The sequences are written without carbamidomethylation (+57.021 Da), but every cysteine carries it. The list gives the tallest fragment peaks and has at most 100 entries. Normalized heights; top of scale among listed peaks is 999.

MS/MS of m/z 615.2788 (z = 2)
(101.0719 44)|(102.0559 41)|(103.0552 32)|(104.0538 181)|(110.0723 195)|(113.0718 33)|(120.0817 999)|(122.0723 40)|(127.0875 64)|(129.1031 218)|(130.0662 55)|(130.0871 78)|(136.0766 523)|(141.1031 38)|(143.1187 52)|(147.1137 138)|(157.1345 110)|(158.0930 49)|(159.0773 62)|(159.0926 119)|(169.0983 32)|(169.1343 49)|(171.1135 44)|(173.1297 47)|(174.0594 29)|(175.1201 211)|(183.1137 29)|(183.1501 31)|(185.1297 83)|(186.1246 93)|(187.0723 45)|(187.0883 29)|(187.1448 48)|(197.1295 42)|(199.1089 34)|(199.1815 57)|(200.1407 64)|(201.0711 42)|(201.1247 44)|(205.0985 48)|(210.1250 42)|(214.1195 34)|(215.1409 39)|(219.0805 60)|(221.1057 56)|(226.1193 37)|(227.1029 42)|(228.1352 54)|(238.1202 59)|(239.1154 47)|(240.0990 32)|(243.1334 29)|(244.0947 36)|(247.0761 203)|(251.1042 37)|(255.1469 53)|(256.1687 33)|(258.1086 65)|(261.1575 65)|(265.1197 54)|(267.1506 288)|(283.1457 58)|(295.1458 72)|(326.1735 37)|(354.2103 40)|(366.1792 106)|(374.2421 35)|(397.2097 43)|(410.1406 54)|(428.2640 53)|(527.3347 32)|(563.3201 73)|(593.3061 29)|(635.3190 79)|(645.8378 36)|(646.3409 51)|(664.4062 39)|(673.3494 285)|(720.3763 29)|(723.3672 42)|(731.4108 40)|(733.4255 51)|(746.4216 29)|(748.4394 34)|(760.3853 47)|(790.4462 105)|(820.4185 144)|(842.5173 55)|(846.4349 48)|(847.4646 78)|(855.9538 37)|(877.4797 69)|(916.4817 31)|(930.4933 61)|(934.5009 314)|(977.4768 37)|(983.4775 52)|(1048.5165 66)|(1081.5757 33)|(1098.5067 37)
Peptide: MDYFGPMVNR (very high)
PTMs: none | Calculated mass: 1228.5369 Da | Explained intensity: 35% | Backbone bonds with an ion: 5 of 9 | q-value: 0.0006 | From protein: Adenylate cyclase (CYR1, A0A1D8PR83) | Location: 1452-1461 | Organism: Candida albicans | Precursor neutral mass: 1228.543 Da | Residues whose order the peaks leave open: G5-N9
Peaks accounted for: 104.0538 Imm-M, 120.0817 Imm-F, 136.0766 Imm-Y, 158.0930 y1-NH3, 175.1201 y1, 219.0805 a2, 247.0761 b2, 410.1406 b3, 673.3494 y6, 820.4185 y7, 983.4775 y8, 1098.5067 y9

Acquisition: Biological source: Candida albicans. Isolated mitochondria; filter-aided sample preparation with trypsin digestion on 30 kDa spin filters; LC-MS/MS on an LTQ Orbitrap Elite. Experimental condition: material: isolated mitochondria; extract: FASP trypsin digest. Digestion protease: trypsin. Acquired on LTQ Orbitrap Elite with HCD.